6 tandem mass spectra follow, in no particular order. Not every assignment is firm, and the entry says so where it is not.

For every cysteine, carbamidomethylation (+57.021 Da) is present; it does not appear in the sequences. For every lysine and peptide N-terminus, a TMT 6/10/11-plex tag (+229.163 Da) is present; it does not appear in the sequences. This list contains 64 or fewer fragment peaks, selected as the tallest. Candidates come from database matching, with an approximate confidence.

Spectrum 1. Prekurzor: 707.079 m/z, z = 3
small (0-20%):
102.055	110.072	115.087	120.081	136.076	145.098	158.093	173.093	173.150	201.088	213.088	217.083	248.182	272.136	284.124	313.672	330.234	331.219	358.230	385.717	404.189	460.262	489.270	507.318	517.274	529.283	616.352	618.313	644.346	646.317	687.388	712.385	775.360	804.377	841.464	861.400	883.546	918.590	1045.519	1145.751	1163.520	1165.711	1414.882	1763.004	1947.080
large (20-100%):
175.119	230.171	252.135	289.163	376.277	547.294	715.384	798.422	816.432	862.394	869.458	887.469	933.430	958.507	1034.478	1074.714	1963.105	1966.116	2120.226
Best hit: QMEGEGIAPIKMK (90%)
Monoisotopic mass: 2118.2150 Da
Species: Homo sapiens
Measured neutral mass: 2118.215 Da
Order not fixed by the main ion series: G4-E5, P9-K11
Peaks accounted for: imm. E at 102.055 | intact tag at 230.171 | a1 at 330.234 | b1 at 358.230 | y1 at 376.277 | b2 at 489.270 | y2 at 507.318 | b3 at 618.313 | b5 at 804.377 | b6 at 861.400 | b8 at 1045.519 | y5 at 1074.714 | y6 at 1145.751

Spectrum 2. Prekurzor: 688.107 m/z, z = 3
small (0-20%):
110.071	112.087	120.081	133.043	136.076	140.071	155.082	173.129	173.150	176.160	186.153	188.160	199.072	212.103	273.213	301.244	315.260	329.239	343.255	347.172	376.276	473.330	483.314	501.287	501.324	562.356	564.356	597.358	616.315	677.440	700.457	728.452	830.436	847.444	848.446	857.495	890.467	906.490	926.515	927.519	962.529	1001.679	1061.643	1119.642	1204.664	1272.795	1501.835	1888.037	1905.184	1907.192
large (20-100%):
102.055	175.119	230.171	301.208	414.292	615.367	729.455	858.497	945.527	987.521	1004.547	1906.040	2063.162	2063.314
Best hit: LLSTKPSSIISTK (90%)
Monoisotopic mass: 2061.3018 Da
Species: Homo sapiens
Measured neutral mass: 2061.299 Da
Order not fixed by the main ion series: L2-K5, P6-S8, S11-T12
Peaks accounted for: intact tag at 230.171 | a1 at 315.260 | b1 at 343.255 | y1 at 376.276 | y3 at 564.356 | y4 at 677.440 | b5 at 1001.679 | y8 at 1061.643 | b8 at 1272.795

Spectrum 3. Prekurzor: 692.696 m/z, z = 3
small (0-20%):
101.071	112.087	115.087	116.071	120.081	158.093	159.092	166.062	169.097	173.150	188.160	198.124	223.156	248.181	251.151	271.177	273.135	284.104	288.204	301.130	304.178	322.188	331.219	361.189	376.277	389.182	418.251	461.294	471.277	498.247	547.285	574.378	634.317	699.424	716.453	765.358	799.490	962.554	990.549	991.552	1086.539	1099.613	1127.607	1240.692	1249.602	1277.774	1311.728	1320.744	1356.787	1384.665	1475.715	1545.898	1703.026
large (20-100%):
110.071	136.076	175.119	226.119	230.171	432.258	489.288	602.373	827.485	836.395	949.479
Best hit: TSAIPQYHLAMSDGSIR (99%)
Monoisotopic mass: 2075.0673 Da
Species: Homo sapiens
Measured neutral mass: 2075.066 Da
Order not fixed by the main ion series: G14-S15
Peaks accounted for: imm. Q at 101.071 | imm. H at 110.071 | imm. R-NH3 at 112.087 | imm. Y at 136.076 | y1-NH3 at 158.093 | y1 at 175.119 | int. PQ-CO at 198.124 | int. HL-CO at 223.156 | int. PQ at 226.119 | intact tag at 230.171 | int. HL at 251.151 | y2-NH3 at 271.177 | int. YH-CO at 273.135 | y2 at 288.204 | int. YH at 301.130 | int. HLA at 322.188 | b1 at 331.219 | int. PQY at 389.182 | b2 at 418.251 | y4 at 432.258 | a3 at 461.294 | b3-H2O at 471.277 | b3 at 489.288 | y5 at 547.285 | a4 at 574.378 | b4 at 602.373 | y6 at 634.317 | b5 at 699.424 | y7 at 765.358 | a6 at 799.490 | b6 at 827.485 | y8 at 836.395 | y9 at 949.479 | a7 at 962.554 | b7 at 990.549 | b7 M+1 at 991.552 | y10 at 1086.539 | a8 at 1099.613 | b8 at 1127.607 | b9 at 1240.692 | y11 at 1249.602 | b10 at 1311.728

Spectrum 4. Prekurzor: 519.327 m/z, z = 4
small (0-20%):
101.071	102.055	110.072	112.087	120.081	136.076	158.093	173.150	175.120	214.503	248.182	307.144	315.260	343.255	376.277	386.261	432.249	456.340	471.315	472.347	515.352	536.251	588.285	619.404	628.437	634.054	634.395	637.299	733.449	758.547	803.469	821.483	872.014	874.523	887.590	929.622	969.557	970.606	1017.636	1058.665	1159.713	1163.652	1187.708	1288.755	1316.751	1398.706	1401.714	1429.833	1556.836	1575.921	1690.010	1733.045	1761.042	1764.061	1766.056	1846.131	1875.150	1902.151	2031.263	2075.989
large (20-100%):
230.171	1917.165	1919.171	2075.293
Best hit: LQTKEEELLKR (99%)
Monoisotopic mass: 2073.2766 Da
Species: Homo sapiens
Measured neutral mass: 2073.279 Da
Order not fixed by the main ion series: T3-K4, L9-K10
Peaks accounted for: imm. Q at 101.071 | imm. E at 102.055 | imm. R-NH3 at 112.087 | y1-NH3 at 158.093 | y1 at 175.120 | intact tag at 230.171 | a1 at 315.260 | b1 at 343.255 | b2 at 471.315 | y2-NH3 at 515.352 | y3-NH3 at 628.437 | y4 at 758.547 | y5 at 887.590 | b4 at 929.622 | b5 at 1058.665 | a6 at 1159.713 | b6 at 1187.708 | a7 at 1288.755 | b7 at 1316.751 | b8 at 1429.833

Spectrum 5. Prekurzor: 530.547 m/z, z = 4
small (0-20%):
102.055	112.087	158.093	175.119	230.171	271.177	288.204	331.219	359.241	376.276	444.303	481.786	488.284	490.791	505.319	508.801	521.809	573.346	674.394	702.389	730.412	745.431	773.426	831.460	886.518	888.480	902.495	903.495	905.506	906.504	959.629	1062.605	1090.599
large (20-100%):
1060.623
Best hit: MGGEEKPIGAGEEK (60%) or GPEPPPTGELQDSILALR (5%)
Different peptides fit this precursor.
Measured neutral mass: 2118.159 Da
Peaks accounted for under the best match: imm. E at 102.055 | intact tag at 230.171 | y1 at 376.276 | y2-NH3 at 488.284 | y2 at 505.319 | a6 at 1062.605 | b6 at 1090.599

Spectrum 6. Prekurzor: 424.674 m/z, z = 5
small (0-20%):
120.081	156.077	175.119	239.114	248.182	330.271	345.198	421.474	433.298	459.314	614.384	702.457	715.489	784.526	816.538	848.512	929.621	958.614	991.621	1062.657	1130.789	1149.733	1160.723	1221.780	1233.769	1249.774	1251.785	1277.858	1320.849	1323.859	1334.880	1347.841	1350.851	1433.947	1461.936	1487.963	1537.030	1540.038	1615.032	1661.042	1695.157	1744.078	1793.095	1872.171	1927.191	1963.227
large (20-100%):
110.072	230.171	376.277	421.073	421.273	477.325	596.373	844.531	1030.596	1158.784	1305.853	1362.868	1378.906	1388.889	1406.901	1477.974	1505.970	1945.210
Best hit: DKVKFTVHTK (99%)
Monoisotopic mass: 2118.3336 Da
Measured neutral mass: 2118.334 Da
Order not fixed by the main ion series: V3-K4
Peaks accounted for: imm. H at 110.072 | imm. F at 120.081 | intact tag at 230.171 | int. HT at 239.114 | b1 at 345.198 | y1 at 376.277 | precursor-H2O⁵⁺ at 421.073 | precursor-NH3⁵⁺ at 421.273 | precursor-NH3⁵⁺ M+1 at 421.474 | y2-H2O at 459.314 | y2 at 477.325 | y3-H2O at 596.373 | y3 at 614.384 | b2 at 702.457 | a4 at 1130.789 | b4 at 1158.784 | a5 at 1277.858 | b5 at 1305.853 | a6 at 1378.906 | b6-H2O at 1388.889 | b6 at 1406.901 | a7 at 1477.974 | b7-H2O at 1487.963 | b7 at 1505.970 | b9 at 1744.078

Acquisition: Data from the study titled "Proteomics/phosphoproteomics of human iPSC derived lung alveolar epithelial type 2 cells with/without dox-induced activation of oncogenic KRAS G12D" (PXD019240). The sample was obtained from Homo sapiens. Enzyme: trypsin. These spectra were measured on Q Exactive HF-X. Charge deconvolution was applied to those fragments whose charge was readable.